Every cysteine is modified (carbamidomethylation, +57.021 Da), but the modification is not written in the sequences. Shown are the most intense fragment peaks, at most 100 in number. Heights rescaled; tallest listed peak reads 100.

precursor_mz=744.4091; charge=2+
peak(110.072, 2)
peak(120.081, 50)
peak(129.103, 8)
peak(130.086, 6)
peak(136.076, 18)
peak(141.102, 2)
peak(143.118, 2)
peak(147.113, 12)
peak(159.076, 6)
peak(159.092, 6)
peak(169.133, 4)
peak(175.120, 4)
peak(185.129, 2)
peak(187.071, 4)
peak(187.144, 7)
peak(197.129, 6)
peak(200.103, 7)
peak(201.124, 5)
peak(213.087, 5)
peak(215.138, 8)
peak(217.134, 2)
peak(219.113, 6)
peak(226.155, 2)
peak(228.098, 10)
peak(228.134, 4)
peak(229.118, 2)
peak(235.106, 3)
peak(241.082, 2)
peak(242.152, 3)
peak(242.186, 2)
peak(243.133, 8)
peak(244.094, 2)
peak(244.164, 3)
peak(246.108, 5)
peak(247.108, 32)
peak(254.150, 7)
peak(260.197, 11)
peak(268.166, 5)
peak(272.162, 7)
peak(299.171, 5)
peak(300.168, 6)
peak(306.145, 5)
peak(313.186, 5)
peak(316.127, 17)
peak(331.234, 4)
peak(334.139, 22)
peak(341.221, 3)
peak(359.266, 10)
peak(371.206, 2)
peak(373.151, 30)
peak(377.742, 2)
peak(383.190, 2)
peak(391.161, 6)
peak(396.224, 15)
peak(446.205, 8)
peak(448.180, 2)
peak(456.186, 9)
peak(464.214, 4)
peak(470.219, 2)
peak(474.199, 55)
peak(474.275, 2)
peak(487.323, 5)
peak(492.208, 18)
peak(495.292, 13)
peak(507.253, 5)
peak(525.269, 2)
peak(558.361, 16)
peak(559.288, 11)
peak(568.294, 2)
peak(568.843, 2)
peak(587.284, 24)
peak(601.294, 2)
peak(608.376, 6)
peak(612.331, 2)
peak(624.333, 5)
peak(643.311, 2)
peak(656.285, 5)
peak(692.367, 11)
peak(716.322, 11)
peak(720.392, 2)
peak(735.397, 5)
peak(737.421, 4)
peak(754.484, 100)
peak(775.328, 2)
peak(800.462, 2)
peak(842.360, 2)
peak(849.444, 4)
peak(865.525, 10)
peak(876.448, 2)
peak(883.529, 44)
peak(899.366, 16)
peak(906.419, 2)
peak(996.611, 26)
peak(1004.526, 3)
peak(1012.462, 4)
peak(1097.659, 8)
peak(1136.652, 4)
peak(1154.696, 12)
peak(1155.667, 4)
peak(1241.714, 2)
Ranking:
- [Formyl]-AFSGTLEPVAQVLK (90%)
PTMs: formylation on the N-terminus | Elemental formula: C68H110N16O21 | Error: +0.3 ppm | Bond coverage: 11 of 13 | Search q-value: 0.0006 | Source protein: non-chaperonin molecular chaperone ATPase (SMACR_04972, A0A8S8ZGD3) | Protein positions: 398-411 | Species: Sordaria macrospora | Measured neutral mass: 1486.804 Da | Residues whose order the peaks leave open: A1-F2, P8-V9
Fragment ions: 147.113 (y1), 260.197 (y2), 359.266 (y3), 487.323 (y4), 558.361 (y5), 754.484 (y7), 377.742 (y7++), 883.529 (y8), 996.611 (y9), 1097.659 (y10), 1241.714 (y12), 247.108 (b2), 334.139 (b3), 391.161 (b4), 492.208 (b5), 129.103 (y1-H2O), 130.086 (y1-NH3), 242.186 (y2-H2O), 568.843 (y11-H2O++), 316.127 (b3-H2O), 373.151 (b4-H2O), 474.199 (b5-H2O), 587.284 (b6-H2O), 716.322 (b7-H2O), 219.113 (a2), 306.145 (a3), 464.214 (a5), 735.397 (p-H2O++), 159.076 (internal GT), 169.133 (internal PV-CO), 187.144 (internal TL-CO), 197.129 (internal PV), 200.103 (internal AQ), 215.138 (internal TL), 228.098 (internal SGT-H2O), 228.134 (internal QV), 235.106 (internal FS), 243.133 (internal LE), 246.108 (internal SGT), 254.150 (internal GTL-H2O), 268.166 (internal PVA), 272.162 (internal GTL), 299.171 (internal VAQ), 341.221 (internal QVL), 396.224 (internal PVAQ), 495.292 (internal PVAQV), 608.376 (internal PVAQVL), 120.081 (imm F)

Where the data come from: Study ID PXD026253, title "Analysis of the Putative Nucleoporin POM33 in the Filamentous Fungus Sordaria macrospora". Organism(s): Sordaria macrospora. Enzymatic digestion was performed using trypsin. Instrument of acquisition: Q Exactive HF. The software merged each recognised isotope cluster into one peak at charge 1.